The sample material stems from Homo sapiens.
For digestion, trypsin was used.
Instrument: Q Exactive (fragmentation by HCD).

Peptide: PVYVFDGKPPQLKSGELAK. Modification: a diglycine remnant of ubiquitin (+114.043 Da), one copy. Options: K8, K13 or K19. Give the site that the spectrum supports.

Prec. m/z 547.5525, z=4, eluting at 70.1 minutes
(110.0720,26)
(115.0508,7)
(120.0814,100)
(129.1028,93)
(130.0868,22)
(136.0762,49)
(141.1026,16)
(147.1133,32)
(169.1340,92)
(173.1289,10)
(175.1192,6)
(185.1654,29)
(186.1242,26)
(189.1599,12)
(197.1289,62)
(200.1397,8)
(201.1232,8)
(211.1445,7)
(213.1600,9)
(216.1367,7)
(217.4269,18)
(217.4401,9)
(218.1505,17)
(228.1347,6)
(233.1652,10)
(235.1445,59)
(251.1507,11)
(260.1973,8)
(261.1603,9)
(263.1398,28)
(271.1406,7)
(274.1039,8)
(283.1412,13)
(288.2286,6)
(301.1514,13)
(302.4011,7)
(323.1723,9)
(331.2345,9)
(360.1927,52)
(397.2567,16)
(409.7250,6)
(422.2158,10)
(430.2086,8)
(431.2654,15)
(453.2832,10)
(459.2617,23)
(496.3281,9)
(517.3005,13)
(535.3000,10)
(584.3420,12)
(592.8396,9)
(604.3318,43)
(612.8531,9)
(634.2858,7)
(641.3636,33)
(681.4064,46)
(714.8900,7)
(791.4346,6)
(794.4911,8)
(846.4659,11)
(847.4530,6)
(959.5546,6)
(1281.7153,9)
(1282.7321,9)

The site of modification is K13; the peptide is PVYVFDGKPPQLK[GG]SGELAK. It is K13, and not K8, that fits y11 2+ at 641.3636, y7 at 846.4659 and y11 at 1281.7153. A fit to y1 at 147.1133, y2 at 218.1505 and y6 at 604.3318 is obtained with K13 and not with K19.

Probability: 99%
Interpreted peaks: [(120.08, "imm. F"), (129.10, "y1-H2O"), (130.09, "y1-NH3"), (136.08, "imm. Y"), (147.11, "y1"), (169.13, "a2"), (186.12, "int. GK"), (197.13, "b2"), (200.14, "y2-H2O"), (201.12, "y2-NH3"), (218.15, "y2"), (235.14, "int. VY-CO"), (263.14, "int. VY"), (274.10, "int. SGE"), (301.15, "int. DGK"), (323.17, "int. PPQ"), (331.23, "y3"), (360.19, "b3"), (431.27, "a4"), (459.26, "b4"), (517.30, "y5"), (535.30, "y9-H2O 2+"), (592.84, "y10 2+"), (604.33, "y6"), (641.36, "y11 2+"), (791.43, "y14 2+"), (846.47, "y7"), (959.55, "y8"), (1281.72, "y11")]